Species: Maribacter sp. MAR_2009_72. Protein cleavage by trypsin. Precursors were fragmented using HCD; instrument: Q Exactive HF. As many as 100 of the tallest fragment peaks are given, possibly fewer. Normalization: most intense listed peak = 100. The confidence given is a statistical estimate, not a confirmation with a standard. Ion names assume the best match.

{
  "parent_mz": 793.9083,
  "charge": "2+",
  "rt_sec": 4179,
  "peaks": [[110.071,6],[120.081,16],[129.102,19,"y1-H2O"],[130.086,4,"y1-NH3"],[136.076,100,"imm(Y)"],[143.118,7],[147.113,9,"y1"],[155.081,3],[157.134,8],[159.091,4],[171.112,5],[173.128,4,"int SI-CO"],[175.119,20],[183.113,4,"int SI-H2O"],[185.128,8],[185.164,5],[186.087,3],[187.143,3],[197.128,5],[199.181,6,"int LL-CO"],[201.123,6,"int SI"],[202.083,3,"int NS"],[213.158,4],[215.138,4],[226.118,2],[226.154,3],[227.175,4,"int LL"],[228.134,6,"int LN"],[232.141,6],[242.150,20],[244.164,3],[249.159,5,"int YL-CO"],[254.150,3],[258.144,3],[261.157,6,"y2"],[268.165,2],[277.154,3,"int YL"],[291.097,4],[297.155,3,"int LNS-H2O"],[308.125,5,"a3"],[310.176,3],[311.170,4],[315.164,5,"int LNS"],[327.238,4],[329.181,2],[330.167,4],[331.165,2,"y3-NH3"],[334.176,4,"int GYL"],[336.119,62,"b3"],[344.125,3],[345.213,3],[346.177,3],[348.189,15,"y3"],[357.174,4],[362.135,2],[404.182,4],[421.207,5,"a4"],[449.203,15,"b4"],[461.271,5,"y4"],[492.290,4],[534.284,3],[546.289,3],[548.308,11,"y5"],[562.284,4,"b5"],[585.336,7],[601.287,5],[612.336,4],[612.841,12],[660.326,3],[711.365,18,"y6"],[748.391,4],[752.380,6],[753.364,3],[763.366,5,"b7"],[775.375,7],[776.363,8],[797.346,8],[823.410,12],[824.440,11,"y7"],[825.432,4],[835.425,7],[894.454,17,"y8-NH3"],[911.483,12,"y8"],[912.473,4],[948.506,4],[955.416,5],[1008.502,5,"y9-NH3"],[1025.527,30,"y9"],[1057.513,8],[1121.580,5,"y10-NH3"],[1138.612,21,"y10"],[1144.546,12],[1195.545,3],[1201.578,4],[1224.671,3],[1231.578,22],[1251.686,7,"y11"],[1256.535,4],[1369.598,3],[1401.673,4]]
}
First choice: DGYLLNSIYSISNK - high, 99%
PTMs: none
Chemical formula: C71H111N17O24
Precursor error: +2.1 ppm
Explained intensity: 56%
Stretches of unproven order: D1-Y3
Likely also present: ALGLSSYAAMEAFVR/2 at m/z 793.40, with y1 175.119, b2 185.128, b3 242.150, y4 492.290, y6 752.380, y7 823.410, y9 1057.513, y10 1144.546, y11 1231.578, y13 1401.673